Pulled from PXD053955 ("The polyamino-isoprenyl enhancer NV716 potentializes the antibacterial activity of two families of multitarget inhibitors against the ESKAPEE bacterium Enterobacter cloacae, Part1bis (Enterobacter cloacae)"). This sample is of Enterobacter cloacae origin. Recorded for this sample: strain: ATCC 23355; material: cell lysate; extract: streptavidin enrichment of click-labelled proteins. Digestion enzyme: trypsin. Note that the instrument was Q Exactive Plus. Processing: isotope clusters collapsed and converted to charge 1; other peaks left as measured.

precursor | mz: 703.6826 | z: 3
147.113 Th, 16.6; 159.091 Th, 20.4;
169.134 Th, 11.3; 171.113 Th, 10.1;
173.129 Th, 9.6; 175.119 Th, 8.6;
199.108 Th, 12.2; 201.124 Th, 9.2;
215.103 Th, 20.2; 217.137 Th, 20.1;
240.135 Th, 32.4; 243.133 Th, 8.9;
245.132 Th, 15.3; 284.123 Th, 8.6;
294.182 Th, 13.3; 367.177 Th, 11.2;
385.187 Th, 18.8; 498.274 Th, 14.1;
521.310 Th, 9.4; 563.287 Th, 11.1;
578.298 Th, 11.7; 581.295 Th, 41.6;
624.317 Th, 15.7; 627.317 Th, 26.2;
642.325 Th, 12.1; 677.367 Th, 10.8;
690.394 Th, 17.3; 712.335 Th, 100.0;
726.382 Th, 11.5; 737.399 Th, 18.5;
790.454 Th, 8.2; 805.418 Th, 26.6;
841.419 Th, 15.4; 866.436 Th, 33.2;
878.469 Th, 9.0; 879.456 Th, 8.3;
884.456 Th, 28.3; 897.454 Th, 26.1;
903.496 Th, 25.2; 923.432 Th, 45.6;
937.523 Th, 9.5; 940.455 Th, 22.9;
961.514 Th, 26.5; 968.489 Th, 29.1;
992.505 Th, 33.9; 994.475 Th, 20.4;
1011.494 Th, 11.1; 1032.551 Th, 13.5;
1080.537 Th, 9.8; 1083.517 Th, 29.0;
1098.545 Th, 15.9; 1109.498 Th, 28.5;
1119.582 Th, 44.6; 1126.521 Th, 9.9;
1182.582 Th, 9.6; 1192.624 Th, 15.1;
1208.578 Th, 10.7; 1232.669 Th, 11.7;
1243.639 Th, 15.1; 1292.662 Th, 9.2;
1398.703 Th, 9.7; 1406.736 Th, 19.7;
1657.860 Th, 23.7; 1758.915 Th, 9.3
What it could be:
  EKPTWLEVDAGK[Carbamyl]MEGTFK - probable, 90%
Molecular formula: C94H145N23O30S; Calculated mass: 2108.0248 Da; Precursor error: +0.5 ppm; Share of listed intensity explained: 53%; Backbone bonds with an ion: 9 of 17; Protein match: Small ribosomal subunit protein uS4 (rpsD, A0A0M3F0X6); Residues: 166-183; Residues whose order the peaks leave open: E1-W5, L6-E7, G11-K12, E14-T16
Identified fragments:
* 712.34 = y6
* 923.43 = y8-NH3
* 581.30 = y5
* 866.44 = b7-H2O
* 240.14 = b2-H2O
* 1109.50 = y10-NH3
* 884.46 = b7
* 627.32 = int. PTWLE
* 940.46 = y8
* 994.48 = y9-NH3
* 159.09 = imm. W
* 215.10 = int. VD
* 385.19 = int. PTW
* 737.40 = b6-H2O
* 147.11 = y1
* 1098.55 = b9
* 624.32 = b5-H2O
* 498.27 = int. PTWL
* 294.18 = y2
* 199.11 = int. PT
* 642.33 = b5
* 726.38 = int. PTWLEV
* 367.18 = int. PTW-H2O
* 563.29 = y5-H2O
* 1011.49 = y9
* 171.11 = int. PT-CO
* 1126.52 = y10
* 1080.54 = b9-H2O
* 243.13 = int. LE